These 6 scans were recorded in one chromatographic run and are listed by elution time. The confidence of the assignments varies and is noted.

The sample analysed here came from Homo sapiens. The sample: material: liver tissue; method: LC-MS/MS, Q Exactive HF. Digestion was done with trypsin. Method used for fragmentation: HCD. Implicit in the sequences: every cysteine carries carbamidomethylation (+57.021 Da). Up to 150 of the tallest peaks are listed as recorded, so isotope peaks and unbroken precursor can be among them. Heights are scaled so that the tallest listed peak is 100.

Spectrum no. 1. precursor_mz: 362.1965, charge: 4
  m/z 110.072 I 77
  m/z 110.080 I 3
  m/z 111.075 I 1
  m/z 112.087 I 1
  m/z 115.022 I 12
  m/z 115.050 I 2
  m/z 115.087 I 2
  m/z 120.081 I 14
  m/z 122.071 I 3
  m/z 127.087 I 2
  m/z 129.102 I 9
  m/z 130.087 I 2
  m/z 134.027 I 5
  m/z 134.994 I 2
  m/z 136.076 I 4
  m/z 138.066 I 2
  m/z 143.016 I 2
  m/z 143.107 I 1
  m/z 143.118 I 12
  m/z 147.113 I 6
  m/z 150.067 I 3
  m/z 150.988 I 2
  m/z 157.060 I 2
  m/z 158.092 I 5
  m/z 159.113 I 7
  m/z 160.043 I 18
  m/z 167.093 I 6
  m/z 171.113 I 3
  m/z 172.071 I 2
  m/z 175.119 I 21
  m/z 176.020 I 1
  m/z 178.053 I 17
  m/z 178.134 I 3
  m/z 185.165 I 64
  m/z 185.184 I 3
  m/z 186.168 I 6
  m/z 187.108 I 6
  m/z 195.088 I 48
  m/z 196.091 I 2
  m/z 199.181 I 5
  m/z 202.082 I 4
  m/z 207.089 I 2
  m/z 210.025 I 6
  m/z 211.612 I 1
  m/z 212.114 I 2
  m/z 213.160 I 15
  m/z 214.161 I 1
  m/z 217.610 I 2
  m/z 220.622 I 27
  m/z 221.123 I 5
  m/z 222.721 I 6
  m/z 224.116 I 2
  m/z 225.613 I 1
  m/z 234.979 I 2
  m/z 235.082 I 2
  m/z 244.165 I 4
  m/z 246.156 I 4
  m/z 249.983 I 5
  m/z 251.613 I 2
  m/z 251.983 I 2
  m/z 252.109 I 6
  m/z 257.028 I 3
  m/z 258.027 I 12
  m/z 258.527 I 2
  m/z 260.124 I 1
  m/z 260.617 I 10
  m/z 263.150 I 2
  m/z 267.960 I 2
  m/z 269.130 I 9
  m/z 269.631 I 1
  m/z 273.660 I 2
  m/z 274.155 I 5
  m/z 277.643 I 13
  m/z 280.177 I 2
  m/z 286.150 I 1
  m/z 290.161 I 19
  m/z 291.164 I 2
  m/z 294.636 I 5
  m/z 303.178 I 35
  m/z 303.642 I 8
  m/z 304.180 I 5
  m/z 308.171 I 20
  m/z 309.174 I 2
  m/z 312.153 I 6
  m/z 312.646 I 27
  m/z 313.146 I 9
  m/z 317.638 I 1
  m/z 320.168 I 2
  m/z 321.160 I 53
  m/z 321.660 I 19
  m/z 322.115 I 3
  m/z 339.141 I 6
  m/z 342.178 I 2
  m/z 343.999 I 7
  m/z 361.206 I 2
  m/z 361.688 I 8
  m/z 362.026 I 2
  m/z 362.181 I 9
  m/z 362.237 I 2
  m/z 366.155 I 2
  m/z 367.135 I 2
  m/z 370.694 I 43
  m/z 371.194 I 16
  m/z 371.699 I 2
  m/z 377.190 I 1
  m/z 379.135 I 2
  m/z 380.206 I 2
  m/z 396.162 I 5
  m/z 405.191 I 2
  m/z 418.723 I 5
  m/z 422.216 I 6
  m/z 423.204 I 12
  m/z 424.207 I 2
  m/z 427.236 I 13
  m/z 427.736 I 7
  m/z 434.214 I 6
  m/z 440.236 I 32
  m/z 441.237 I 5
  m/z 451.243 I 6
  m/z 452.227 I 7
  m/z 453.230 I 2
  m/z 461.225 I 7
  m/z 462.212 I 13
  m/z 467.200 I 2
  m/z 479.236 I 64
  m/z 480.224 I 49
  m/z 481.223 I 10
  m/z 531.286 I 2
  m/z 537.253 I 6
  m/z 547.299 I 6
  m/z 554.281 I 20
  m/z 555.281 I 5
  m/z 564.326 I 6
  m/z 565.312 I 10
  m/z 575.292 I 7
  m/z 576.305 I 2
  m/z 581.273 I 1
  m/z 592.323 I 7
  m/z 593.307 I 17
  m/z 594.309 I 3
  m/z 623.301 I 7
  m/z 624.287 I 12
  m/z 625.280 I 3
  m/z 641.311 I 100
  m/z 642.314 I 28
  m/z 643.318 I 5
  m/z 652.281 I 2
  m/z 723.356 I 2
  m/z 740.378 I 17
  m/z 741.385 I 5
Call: HGLN(+0.98)GILVSNHGAR
Probability: 98%
Other candidates: none
Modifications: deamidation on N4; Molecular formula: C61H100N22O19; Precursor neutral mass: 1444.757 Da; Stretches of unproven order: H1-G2
Interpreted peaks: {"641.31": "y6", "110.07": "imm(H)", "185.17": "int LV-CO", "321.16": "y6 2+", "480.22": "b5", "195.09": "b2", "370.69": "y7 2+", "303.18": "y3", "440.24": "y4", "642.31": "y6 isotope", "312.65": "y6-NH3 2+", "220.62": "y4 2+", "175.12": "y1", "308.17": "b3", "554.28": "y5", "321.66": "y6 2+ isotope", "290.16": "b3-H2O", "740.38": "y7", "593.31": "b6", "371.19": "y7 2+ isotope", "213.16": "int LV", "277.64": "y5 2+", "427.24": "y8 2+", "462.21": "b5-H2O", "143.12": "int GL-CO", "624.29": "y6-NH3", "423.20": "b4", "565.31": "a6", "481.22": "b5 isotope", "313.15": "y6-NH3 2+ isotope", "269.13": "y5-NH3 2+", "159.11": "int VS-CO", "427.74": "y8 2+ isotope", "452.23": "a5", "575.29": "b6-H2O", "623.30": "y6-H2O", "252.11": "int NH", "339.14": "int SNH", "186.17": "int LV-CO isotope", "537.25": "y5-NH3", "187.11": "int VS", "312.15": "y6-H2O 2+", "167.09": "a2", "741.39": "y7 isotope", "643.32": "y6 2nd isotope", "441.24": "y4 isotope", "221.12": "y4 2+ isotope", "304.18": "y3 isotope", "555.28": "y5 isotope", "418.72": "y8-NH3 2+", "396.16": "int SNHG", "158.09": "y1-NH3", "202.08": "int SN", "246.16": "y2", "171.11": "int GL", "594.31": "b6 isotope", "371.70": "y7 2+ 2nd isotope", "309.17": "b3 isotope", "196.09": "b2 isotope", "291.16": "b3-H2O isotope", "453.23": "a5 isotope", "405.19": "b4-H2O", "224.12": "int NH-CO", "280.18": "a3", "424.21": "b4 isotope", "723.36": "y7-NH3", "380.21": "y11 3+", "112.09": "imm(R-NH3)", "111.08": "imm(H) isotope", "269.63": "y5-NH3 2+ isotope", "286.15": "y3-NH3"}

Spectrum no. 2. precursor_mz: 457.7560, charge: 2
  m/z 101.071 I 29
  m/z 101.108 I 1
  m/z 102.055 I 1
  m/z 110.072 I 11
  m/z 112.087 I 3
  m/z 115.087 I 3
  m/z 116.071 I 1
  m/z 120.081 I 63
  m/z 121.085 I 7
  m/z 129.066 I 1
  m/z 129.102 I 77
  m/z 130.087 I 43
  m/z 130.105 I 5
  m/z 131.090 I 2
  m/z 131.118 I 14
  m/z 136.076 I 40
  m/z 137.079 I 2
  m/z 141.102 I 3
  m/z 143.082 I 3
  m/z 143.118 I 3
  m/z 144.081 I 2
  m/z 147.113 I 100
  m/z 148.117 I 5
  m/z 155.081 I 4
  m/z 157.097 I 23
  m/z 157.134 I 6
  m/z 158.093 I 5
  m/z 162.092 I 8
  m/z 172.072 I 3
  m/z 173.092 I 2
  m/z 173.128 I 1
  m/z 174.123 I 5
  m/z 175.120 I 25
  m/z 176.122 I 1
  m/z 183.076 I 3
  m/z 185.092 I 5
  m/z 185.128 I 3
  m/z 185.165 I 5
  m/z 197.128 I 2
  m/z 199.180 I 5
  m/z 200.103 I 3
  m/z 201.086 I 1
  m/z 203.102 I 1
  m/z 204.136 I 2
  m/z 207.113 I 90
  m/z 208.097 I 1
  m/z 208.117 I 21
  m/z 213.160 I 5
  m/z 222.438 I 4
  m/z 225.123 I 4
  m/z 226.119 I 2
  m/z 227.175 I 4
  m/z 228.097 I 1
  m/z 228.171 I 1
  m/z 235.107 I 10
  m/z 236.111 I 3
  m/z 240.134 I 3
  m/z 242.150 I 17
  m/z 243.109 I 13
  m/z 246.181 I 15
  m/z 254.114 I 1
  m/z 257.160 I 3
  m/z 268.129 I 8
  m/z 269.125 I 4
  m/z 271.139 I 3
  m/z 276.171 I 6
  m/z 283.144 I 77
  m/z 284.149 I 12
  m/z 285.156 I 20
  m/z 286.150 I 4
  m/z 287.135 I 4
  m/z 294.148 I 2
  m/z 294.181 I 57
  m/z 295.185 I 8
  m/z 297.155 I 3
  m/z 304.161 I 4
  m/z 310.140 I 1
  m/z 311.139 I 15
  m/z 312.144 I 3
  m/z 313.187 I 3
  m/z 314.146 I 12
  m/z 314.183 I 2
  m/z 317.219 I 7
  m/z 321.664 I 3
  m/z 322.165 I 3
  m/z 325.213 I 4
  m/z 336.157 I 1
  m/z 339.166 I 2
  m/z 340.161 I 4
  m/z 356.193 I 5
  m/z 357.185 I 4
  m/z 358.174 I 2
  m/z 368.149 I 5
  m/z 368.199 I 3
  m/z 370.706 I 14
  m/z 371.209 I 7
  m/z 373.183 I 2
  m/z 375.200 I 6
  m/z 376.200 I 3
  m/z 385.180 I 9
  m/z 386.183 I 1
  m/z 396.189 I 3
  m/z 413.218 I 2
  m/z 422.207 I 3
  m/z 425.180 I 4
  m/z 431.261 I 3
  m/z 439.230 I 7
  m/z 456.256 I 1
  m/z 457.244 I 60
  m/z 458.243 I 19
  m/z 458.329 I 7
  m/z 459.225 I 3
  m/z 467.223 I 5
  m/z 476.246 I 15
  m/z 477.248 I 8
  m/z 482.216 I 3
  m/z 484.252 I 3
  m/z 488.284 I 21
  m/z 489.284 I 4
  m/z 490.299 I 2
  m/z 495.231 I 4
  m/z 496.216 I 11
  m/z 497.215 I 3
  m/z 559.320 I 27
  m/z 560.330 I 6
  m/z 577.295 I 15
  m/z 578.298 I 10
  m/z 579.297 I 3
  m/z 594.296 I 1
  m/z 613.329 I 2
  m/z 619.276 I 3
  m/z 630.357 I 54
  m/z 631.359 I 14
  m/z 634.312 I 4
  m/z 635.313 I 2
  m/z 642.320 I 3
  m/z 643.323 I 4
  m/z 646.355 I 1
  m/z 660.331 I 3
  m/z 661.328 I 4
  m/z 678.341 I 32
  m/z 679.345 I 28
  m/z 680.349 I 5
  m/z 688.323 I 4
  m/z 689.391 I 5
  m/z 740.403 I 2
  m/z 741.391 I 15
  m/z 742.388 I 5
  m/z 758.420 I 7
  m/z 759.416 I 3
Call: (+43.01)-LQAAGNAVK
Probability: 99%
Other candidates: none
Modifications: carbamylation on the N-terminus; Molecular formula: C38H67N13O13; Precursor neutral mass: 913.497 Da; Stretches of unproven order: none
Interpreted peaks: {"147.11": "y1", "129.10": "a1", "630.36": "y7", "130.09": "y1-NH3", "101.07": "imm(Q)", "559.32": "y6", "157.10": "b1", "488.28": "y5", "285.16": "b2", "246.18": "y2", "741.39": "y8-NH3", "631.36": "y7 isotope", "243.11": "int AGN", "314.15": "int AAGN", "268.13": "b2-NH3", "317.22": "y3", "758.42": "y8", "148.12": "y1 isotope", "467.22": "b5-NH3", "356.19": "b3", "742.39": "y8-NH3 isotope", "130.11": "a1 isotope", "489.28": "y5 isotope", "431.26": "y4", "200.10": "int AAG", "484.25": "b5", "257.16": "a2", "271.14": "int QAA", "613.33": "y7-NH3", "339.17": "b3-NH3", "131.09": "y1-NH3 isotope", "228.17": "y2-H2O", "456.26": "a5", "101.11": "imm(K)"}

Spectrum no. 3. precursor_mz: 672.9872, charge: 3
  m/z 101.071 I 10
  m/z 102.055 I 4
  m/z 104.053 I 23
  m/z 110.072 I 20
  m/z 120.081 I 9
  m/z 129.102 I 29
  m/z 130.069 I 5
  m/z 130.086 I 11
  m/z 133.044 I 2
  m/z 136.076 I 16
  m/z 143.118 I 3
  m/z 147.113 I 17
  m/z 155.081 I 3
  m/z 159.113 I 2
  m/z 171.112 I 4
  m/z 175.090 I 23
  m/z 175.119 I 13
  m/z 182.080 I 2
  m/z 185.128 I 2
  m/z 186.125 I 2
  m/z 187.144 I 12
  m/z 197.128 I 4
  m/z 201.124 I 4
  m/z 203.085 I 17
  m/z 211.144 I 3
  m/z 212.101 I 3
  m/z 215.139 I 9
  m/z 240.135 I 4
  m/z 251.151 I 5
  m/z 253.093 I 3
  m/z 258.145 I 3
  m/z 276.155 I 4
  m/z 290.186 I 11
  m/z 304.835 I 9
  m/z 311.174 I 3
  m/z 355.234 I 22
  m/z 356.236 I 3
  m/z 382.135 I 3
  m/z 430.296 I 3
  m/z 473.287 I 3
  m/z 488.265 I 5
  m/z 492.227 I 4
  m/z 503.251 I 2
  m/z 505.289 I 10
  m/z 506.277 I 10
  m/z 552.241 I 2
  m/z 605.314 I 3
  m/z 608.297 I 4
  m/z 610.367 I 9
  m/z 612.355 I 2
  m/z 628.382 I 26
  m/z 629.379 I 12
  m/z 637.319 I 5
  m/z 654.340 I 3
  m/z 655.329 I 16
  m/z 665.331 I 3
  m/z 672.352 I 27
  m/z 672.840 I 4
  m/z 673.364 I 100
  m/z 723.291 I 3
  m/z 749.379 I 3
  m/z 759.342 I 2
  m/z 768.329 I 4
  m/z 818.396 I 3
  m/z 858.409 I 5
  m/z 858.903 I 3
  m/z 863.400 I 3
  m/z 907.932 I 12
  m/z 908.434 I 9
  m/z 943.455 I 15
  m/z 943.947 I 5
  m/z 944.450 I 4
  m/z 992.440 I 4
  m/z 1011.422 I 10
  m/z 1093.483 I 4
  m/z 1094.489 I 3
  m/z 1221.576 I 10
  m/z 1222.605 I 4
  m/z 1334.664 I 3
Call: MAVEDHLKTEEELSEEK
Probability: 99%
Other candidates: none
Modifications: none; Molecular formula: C84H137N21O34S; Precursor neutral mass: 2015.940 Da; Stretches of unproven order: E4-H6, S14-E15
Interpreted peaks: {"129.10": "y1-H2O", "175.09": "a2", "104.05": "imm(M)", "110.07": "imm(H)", "203.09": "b2", "147.11": "y1", "943.46": "y16 2+", "907.93": "y15 2+", "130.09": "y1-NH3", "1221.58": "y10", "908.43": "y15 2+ isotope", "858.41": "y14 2+", "130.07": "y2-NH3 2+", "102.06": "imm(E)", "1093.48": "y9", "992.44": "y8", "492.23": "y4", "276.16": "y2", "258.15": "y2-H2O", "605.31": "y5", "1094.49": "y9 isotope", "858.90": "y14 2+ isotope", "863.40": "y7", "1334.66": "y11", "382.14": "int EDH"}

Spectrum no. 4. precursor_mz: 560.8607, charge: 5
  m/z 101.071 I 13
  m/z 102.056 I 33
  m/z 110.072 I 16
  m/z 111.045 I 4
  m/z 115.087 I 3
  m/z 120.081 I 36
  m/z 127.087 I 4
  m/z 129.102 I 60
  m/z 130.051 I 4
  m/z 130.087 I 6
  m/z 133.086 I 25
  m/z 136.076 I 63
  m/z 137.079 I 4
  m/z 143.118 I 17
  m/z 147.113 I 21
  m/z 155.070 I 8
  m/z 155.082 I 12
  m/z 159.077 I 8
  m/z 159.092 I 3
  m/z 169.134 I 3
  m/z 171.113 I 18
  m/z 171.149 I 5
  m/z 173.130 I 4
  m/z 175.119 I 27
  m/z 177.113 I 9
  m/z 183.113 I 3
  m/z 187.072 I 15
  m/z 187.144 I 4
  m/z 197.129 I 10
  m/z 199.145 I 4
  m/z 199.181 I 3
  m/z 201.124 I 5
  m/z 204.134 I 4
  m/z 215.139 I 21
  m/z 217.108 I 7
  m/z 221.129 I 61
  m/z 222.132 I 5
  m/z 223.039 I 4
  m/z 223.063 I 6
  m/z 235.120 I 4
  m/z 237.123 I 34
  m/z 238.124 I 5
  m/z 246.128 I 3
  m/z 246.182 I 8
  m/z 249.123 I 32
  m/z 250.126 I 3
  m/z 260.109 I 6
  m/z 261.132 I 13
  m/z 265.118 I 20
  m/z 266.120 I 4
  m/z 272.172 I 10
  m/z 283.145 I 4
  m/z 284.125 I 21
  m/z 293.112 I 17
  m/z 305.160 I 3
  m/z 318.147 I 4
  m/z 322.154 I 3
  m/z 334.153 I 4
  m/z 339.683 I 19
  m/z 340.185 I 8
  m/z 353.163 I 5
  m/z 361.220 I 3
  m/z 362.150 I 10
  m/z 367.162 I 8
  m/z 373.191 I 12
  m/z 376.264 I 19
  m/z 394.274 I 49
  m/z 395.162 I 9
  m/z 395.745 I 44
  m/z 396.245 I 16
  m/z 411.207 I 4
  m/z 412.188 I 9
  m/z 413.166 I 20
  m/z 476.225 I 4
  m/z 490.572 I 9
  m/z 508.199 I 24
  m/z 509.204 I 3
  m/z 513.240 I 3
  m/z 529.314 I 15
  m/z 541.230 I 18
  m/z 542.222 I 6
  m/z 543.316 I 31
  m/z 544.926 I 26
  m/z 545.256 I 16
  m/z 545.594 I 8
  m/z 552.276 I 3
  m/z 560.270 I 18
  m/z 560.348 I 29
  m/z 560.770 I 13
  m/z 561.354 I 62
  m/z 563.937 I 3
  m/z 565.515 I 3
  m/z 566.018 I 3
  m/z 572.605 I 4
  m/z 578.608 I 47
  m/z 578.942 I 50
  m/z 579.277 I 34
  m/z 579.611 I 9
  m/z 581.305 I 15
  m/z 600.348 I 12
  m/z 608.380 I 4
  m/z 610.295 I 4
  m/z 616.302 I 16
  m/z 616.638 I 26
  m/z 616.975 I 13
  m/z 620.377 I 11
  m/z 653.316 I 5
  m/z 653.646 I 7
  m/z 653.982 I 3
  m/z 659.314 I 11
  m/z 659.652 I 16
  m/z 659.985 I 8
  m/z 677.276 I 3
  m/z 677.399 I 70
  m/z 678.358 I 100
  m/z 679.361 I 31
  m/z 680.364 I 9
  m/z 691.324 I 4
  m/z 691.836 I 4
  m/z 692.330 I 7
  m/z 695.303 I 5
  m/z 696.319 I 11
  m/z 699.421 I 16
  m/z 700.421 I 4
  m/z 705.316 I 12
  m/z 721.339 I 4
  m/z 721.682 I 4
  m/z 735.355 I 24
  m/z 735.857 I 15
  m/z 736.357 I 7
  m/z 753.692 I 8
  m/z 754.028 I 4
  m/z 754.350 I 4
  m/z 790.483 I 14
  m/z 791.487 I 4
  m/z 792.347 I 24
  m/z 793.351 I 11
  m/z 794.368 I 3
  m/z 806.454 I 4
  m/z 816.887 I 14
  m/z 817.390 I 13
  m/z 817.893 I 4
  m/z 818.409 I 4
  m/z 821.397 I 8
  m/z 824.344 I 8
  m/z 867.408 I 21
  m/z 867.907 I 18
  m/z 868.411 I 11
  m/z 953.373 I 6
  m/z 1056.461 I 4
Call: TFYEPGEEITYSCKPGYVSRGGM(+15.99)R
Probability: 90%
Other candidates: none
Modifications: oxidation on M23; Molecular formula: C122H182N32O40S2; Precursor neutral mass: 2799.267 Da; Stretches of unproven order: T1-F2, P5-G6, I9-S12, C13-G22
Interpreted peaks: {"136.08": "imm(Y)", "221.13": "a2", "120.08": "imm(F)", "102.06": "imm(E)", "249.12": "b2", "175.12": "y1", "616.64": "y16 3+", "284.13": "int EPG", "413.17": "int EPGE", "541.23": "b4", "659.65": "y17 3+", "616.98": "y16 3+ isotope", "362.15": "y3-NH3", "412.19": "b3", "824.34": "b7", "659.99": "y17 3+ isotope", "692.33": "y12 2+", "953.37": "b8", "695.30": "b6", "222.13": "a2 isotope", "137.08": "imm(Y) isotope", "318.15": "int PGY", "250.13": "b2 isotope", "322.15": "y2"}

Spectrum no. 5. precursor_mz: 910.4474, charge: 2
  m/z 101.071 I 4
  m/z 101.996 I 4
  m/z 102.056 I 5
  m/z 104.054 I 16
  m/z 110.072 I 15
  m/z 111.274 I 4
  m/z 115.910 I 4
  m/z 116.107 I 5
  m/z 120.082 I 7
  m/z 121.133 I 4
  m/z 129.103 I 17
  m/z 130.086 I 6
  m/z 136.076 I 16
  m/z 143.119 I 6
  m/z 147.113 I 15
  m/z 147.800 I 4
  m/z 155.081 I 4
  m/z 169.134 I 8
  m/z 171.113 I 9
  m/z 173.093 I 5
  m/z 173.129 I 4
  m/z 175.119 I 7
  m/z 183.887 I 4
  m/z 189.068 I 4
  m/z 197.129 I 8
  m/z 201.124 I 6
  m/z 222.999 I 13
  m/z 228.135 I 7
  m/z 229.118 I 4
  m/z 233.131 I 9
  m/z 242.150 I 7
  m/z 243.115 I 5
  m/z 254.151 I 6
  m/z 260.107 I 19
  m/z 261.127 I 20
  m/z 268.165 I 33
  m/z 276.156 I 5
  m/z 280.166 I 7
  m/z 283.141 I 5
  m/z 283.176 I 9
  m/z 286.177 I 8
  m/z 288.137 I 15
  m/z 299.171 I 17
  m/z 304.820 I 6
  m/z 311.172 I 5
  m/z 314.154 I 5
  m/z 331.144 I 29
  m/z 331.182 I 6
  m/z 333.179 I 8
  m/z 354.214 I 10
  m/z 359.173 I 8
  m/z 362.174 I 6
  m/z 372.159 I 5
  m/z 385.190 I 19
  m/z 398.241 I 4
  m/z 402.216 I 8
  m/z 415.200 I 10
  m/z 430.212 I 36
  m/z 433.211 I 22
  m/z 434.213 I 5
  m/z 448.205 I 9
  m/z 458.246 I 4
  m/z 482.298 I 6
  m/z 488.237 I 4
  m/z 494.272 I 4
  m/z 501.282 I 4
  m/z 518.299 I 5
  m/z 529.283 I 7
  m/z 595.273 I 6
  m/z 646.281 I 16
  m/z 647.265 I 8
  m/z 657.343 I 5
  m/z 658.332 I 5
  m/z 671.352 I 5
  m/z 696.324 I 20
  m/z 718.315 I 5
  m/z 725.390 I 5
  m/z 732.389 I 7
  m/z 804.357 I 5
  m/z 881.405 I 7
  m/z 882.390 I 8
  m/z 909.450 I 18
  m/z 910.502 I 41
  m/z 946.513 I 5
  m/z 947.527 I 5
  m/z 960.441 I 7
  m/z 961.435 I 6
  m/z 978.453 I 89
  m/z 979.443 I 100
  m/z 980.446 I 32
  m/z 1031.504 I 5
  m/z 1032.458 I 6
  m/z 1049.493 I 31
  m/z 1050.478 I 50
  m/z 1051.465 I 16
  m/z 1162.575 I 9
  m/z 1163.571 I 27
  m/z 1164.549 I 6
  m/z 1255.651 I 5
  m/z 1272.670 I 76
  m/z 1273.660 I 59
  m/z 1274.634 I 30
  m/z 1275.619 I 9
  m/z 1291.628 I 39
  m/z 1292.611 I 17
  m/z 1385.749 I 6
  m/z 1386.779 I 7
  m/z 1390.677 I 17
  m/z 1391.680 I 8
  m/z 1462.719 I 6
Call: VGMAAVQ(+0.98)LAPGQTFDGEK
Probability: 75%
Other candidates: VGMAAVQLAPGQ(+0.98)TFDGEK (confidence 25%)
Precursor neutral mass: 1818.880 Da
Interpreted peaks (first sequence): {"978.45": "y9", "1291.63": "y12", "430.21": "b5", "1049.49": "y10", "331.14": "int GMAA", "696.32": "y6", "260.11": "int GMA", "1390.68": "y13", "129.10": "a2", "646.28": "int PGQTFD", "104.05": "imm(M)", "147.11": "y1", "288.14": "b3", "1162.58": "y11", "448.21": "y4", "402.22": "a5", "333.18": "y3", "359.17": "b4", "1391.68": "y13 isotope", "529.28": "b6", "881.41": "y8", "960.44": "y9-H2O", "120.08": "imm(F)", "242.15": "int AAV", "130.09": "y1-NH3", "595.27": "y5", "1032.46": "y10-NH3", "331.18": "a4", "102.06": "imm(E)", "658.33": "b7", "283.14": "int PGQ", "276.16": "y2", "101.07": "imm(Q)"}

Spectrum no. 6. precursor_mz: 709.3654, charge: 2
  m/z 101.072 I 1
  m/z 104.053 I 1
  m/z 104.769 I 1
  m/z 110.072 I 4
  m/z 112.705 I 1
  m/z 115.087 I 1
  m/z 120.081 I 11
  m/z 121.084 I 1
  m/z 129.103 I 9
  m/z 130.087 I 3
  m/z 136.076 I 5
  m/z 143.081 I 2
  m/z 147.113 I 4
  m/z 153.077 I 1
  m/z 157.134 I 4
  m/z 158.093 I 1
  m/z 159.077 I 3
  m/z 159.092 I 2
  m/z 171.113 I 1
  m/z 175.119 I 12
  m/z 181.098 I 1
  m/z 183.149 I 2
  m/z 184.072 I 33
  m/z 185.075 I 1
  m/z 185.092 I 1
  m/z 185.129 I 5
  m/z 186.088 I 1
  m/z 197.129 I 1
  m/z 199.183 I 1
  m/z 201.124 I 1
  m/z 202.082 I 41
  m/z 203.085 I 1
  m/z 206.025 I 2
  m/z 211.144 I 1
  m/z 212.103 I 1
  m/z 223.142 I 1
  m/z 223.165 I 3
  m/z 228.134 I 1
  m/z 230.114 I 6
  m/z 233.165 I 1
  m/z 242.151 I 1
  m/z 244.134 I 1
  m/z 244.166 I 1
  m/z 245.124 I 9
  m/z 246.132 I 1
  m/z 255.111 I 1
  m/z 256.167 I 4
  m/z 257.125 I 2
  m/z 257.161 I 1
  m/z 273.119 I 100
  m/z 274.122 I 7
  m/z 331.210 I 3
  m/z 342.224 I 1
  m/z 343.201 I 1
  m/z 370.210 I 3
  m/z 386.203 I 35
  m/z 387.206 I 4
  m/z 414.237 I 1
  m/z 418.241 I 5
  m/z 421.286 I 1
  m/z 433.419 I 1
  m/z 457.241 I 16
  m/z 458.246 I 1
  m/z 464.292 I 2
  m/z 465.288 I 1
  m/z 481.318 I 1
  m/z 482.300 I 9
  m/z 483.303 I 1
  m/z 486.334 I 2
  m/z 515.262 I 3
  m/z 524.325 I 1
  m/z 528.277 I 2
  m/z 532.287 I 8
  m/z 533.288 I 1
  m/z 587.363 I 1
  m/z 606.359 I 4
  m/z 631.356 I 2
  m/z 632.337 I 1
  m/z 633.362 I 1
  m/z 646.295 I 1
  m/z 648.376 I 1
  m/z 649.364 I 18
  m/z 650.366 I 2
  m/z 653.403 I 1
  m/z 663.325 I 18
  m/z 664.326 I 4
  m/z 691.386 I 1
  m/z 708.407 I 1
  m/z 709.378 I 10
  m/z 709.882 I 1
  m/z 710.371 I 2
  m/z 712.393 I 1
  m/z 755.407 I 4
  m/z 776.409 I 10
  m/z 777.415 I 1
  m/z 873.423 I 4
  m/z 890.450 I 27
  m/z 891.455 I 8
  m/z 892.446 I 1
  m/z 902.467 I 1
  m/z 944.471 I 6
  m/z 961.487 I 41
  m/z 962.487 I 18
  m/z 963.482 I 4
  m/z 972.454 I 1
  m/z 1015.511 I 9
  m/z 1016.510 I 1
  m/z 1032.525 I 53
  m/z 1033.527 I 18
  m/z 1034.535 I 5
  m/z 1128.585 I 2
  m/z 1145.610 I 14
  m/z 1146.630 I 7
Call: (+43.01)-SAALAANLMNSGVR
Probability: 99%
Other candidates: none
Modifications: carbamylation on the N-terminus; Molecular formula: C57H100N20O20S; Precursor neutral mass: 1416.716 Da; Stretches of unproven order: S1-A2, G12-V13
Interpreted peaks: {"273.12": "b3", "1032.53": "y10", "202.08": "b2", "961.49": "y9", "386.20": "b4", "184.07": "b2-H2O", "890.45": "y8", "1033.53": "y10 isotope", "663.33": "y6", "962.49": "y9 isotope", "457.24": "b5", "1145.61": "y11", "175.12": "y1", "776.41": "y7", "245.12": "a3", "891.46": "y8 isotope", "532.29": "y5", "274.12": "b3 isotope", "944.47": "y9-NH3", "418.24": "y4", "185.13": "int AL", "1034.54": "y10 2nd isotope", "664.33": "y6 isotope", "256.17": "int AAL", "755.41": "b8", "157.13": "int AL-CO", "873.42": "y8-NH3", "387.21": "b4 isotope", "963.48": "y9 2nd isotope", "331.21": "y3", "515.26": "y5-NH3", "370.21": "int LAAN", "528.28": "b6", "1128.59": "y11-NH3", "257.13": "int AAN", "143.08": "int AA", "777.42": "y7 isotope", "533.29": "y5 isotope", "158.09": "y1-NH3", "257.16": "y2-NH3", "186.09": "int AN", "185.08": "b2-H2O isotope", "458.25": "b5 isotope", "228.13": "int NL", "646.30": "y6-NH3", "104.05": "imm(M)", "115.09": "int AA-CO", "255.11": "b3-H2O", "203.09": "b2 isotope"}